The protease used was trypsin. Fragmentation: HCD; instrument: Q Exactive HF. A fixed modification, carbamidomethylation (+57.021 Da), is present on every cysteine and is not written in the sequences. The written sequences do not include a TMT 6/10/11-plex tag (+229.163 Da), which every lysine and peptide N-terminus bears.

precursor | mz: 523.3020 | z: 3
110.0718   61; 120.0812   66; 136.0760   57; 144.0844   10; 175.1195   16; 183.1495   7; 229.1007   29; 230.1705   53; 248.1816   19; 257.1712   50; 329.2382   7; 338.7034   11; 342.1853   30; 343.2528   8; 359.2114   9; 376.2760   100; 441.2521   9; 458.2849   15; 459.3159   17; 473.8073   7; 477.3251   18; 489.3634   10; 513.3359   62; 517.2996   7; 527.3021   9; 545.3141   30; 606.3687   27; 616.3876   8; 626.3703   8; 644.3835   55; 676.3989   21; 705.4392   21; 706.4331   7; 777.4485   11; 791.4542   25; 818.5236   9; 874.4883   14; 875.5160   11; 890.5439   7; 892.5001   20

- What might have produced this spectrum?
  1) EVSVFTYHK: firm, 99%

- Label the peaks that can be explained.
  376.2760 = y(1), 513.3359 = y(2), 257.1712 = y(2)^2+, 676.3989 = y(3), 338.7034 = y(3)^2+, 777.4485 = y(4), 359.2114 = b(1), 458.2849 = b(2), 545.3141 = b(3), 644.3835 = b(4), 791.4542 = b(5), 892.5001 = b(6), 527.3021 = b(3)-H2O, 626.3703 = b(4)-H2O, 874.4883 = b(6)-H2O, 616.3876 = a(4), 517.2996 = precursor-H2O^3+, 110.0718 = imm. H, 120.0812 = imm. F, 136.0760 = imm. Y, 230.1705 = whole tag

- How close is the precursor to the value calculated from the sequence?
  The calculated value is m/z 523.3010, and the resulting error is +1.9 ppm.